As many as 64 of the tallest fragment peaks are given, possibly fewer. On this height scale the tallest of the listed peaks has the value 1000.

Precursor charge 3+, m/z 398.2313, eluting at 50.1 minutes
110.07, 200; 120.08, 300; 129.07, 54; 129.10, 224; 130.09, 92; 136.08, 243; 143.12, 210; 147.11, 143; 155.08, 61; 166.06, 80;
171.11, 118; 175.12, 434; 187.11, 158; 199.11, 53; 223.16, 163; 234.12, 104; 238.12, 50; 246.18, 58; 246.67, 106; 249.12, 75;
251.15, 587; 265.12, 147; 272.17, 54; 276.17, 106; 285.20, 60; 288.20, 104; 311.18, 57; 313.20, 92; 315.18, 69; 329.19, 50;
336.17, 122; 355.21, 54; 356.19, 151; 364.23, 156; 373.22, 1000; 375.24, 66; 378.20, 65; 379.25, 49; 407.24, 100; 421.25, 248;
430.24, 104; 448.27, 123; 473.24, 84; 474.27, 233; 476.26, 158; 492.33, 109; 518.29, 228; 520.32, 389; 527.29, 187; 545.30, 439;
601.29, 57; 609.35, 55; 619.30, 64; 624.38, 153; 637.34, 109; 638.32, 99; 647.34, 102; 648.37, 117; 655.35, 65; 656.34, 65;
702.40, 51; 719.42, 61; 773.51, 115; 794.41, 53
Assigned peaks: 110.07 imm H, 143.12 IG-CO internal, 171.11 IG internal, 175.12 y1, 187.11 y3²⁺, 199.11 TP internal, 223.16 a2, 251.15 b2, 276.17 y2, 355.21 y3-H2O, 356.19 y3-NH3, 364.23 b3, 373.22 y3, 378.20 y7-NH3²⁺, 407.24 HIGV internal, 421.25 b4, 474.27 y4, 492.33 a5, 520.32 b5, 527.29 y5-H2O, 545.30 y5, 655.35 y6-H2O, 656.34 y6-NH3, 702.40 b7-NH3, 719.42 b7
Putative peptide: LHIGVQATPTR
Conf.: 99%
Molecular formula: C52H89N17O15 | Theoretical neutral mass: 1191.6724 Da | Matched intensity: 57% | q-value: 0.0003 | Neutral mass: 1191.672 Da | Order not fixed by the main ion series: L1-H2

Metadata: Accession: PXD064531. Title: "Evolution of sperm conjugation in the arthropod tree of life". Recorded for this sample: organism: Cuerna striata; material: spermatostyles (pooled from several males); extract: SDS-PAGE gel slice, in-gel tryptic digest; fraction: gel slice 3. Protein digestion was performed with trypsin. The experiment used Orbitrap Fusion Lumos as its mass spectrometer.